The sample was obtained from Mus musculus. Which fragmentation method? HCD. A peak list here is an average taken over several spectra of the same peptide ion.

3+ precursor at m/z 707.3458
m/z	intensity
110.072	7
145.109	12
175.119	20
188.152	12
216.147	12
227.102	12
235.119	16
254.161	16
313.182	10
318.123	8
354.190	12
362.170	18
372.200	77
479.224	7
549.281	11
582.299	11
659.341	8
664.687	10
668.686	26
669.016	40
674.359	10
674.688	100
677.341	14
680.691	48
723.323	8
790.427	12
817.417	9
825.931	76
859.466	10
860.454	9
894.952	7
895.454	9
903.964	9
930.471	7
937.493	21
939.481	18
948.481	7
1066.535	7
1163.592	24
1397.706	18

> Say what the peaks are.
- y1 +R, 175.119
- y4 +TLC(cam), 549.281
- y5 +Q, 677.341
- y6 +L, 790.427
- y7 +F, 937.493
- y8 +E, 1066.535
- y9 +P, 1163.592
- y9++, 582.299
- y11 +PH, 1397.706
- y13++ +PR, 825.931
- b1 +(itraq4)-A, 216.147
- b5++, 362.170
- b7++ +PH, 479.224
- y2-NH3, 318.123
- y13-NH3++, 817.417
- y15-H3PO4++, 903.964
- b3-H3PO4, 372.200
- b5-H3PO4++, 313.182
- b7-H3PO4, 859.466
- a1, 188.152
- parent-H3PO4+++, 674.688
- int. PE, 227.102
- int. PH, 235.119
- int. PR, 254.161
- Imm-H, 110.072
- intact tag, 145.109

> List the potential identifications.
#1 (itraq4)-ASS(ph)PRPHPEFLQTLC(cam)R | 98%

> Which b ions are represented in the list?
b1, b5 and b7.